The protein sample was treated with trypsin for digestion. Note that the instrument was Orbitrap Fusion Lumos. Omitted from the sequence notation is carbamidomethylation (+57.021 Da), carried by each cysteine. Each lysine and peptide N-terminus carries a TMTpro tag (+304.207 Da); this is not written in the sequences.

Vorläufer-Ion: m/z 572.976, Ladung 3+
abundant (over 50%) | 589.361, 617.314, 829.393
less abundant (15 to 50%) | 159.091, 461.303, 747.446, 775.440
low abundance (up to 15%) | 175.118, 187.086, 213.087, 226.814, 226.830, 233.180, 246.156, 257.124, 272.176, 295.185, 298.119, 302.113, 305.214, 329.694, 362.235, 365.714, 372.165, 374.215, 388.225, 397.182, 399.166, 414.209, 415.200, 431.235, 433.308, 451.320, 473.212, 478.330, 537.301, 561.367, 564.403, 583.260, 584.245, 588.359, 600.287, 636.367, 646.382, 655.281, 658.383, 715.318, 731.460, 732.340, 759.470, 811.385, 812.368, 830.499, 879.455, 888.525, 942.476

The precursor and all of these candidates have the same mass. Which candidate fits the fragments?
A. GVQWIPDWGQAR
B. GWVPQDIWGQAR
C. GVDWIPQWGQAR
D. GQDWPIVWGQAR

A
A count of matched b and y ions gives 14 for A, 6 for B, 7 for C and 6 for D.

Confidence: 99%
Peak annotations:
- 159.09: immonium W
- 175.12: y1
- 213.09: int(PD)
- 246.16: y2
- 257.12: int(GQA)
- 302.11: int(DW)
- 305.21: tag ion
- 362.24: b1
- 372.17: int(WGQ)
- 374.22: y3
- 399.17: int(PDW)
- 414.21: y4-NH3
- 415.20: y7++
- 431.24: y4
- 433.31: a2
- 461.30: b2
- 561.37: a3
- 584.25: int(PDWGQ)
- 589.36: b3
- 600.29: y5-NH3
- 617.31: y5
- 655.28: int(PDWGQA)
- 715.32: y6-NH3
- 732.34: y6
- 747.45: a4
- 775.44: b4
- 811.39: y7-H2O
- 812.37: y7-NH3
- 829.39: y7
- 888.53: b5
- 942.48: y8